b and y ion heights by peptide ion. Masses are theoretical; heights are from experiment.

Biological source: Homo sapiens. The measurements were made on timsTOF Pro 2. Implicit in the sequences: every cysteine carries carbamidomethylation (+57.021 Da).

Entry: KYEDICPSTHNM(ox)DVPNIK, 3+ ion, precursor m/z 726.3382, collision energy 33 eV
374.240 1000 <y3>
471.293 264 <y4>
570.361 649 <y5>
649.319 683 <b5>
684.832 760 <y12++>
746.813 745 <b12++>
764.848 471 <y13++>
804.327 625 <b13++>
821.390 615 <y14++>
943.425 53 <y16++>
946.466 308 <y8>
959.409 539 <b16++>
993.435 750 <b8>
1024.956 298 <y17++>

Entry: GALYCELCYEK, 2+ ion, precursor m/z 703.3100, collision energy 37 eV
242.150 504 <b3>
276.155 434 <y2>
405.213 630 <b4>
439.219 309 <y3>
565.244 327 <b5>
599.249 939 <y4>
694.286 327 <b6>
712.333 664 <y5>
807.371 309 <b7>
841.376 758 <y6>
1001.407 1000 <y7>
1164.470 483 <y8>
1277.554 232 <y9>

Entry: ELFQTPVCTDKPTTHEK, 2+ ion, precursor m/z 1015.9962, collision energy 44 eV
413.214 638 <y3>
514.262 1000 <y4>
619.309 621 <b5>
955.484 649 <y8>
1412.684 391 <y12>

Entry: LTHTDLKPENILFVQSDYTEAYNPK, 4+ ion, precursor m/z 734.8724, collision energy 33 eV
453.246 604 <b4>
521.272 361 <y4>
575.299 498 <b10++>
592.309 600 <y5>
631.841 620 <b11++>
681.357 388 <b6>
688.383 678 <b12++>
721.352 482 <y6>
761.917 592 <b13++>
781.362 1000 <y13++>
822.399 341 <y7>
875.480 345 <b15++>
894.446 286 <y15++>
976.510 376 <b17++>
985.463 380 <y8>
1100.490 239 <y9>
1187.521 635 <y10>

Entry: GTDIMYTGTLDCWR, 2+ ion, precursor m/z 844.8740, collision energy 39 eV
274.103 717 <b3>
361.198 82 <y2>
387.187 435 <b4>
518.228 667 <b5>
521.229 354 <y3>
636.256 770 <y4>
681.291 1000 <b6>
749.340 300 <y5>
782.339 253 <b7>
839.360 184 <b8>
850.388 108 <y6>
907.409 973 <y7>
940.408 295 <b9>
1008.457 728 <y8>
1053.492 23 <b10>
1171.520 500 <y9>
1302.561 291 <y10>

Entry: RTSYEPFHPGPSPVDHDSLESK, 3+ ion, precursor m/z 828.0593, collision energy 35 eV
234.145 554 <y2>
563.304 461 <y5>
586.778 544 <b10++>
637.294 166 <b5>
678.820 1000 <b12++>
732.852 777 <y14++>
881.415 435 <b7>
930.416 430 <y8>
960.437 762 <b17++>
1018.474 404 <b8>
1126.537 606 <y10>
1367.644 409 <y13>

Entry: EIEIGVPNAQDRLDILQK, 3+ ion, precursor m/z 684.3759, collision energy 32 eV
243.134 619 <b2>
372.177 787 <b3>
388.255 473 <y3>
485.261 531 <b4>
641.350 506 <b6>
657.362 293 <y11++>
705.889 1000 <y12++>
783.934 627 <y14++>
840.476 502 <y15++>
904.997 155 <y16++>